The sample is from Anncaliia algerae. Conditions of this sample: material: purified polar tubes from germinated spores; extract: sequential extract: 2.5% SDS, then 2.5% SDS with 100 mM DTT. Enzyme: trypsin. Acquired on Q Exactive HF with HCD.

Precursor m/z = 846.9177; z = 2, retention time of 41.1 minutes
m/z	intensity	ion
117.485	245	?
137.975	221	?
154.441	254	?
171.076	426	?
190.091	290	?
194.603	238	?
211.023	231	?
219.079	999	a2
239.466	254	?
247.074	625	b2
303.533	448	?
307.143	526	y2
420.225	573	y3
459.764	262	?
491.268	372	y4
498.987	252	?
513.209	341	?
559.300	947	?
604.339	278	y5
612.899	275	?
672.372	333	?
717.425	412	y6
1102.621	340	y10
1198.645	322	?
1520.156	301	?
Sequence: DMESQANSILLALC(+57.02)K - confident
Modifications: carbamidomethylation on C14
Mass error: -0.8 ppm
Matched intensity: 42%
Bond coverage: 7 of 14
Taxon: Anncaliia algerae
Residues the ladder does not order: D1-M2, E3-Q5, A6-I9, C14-K15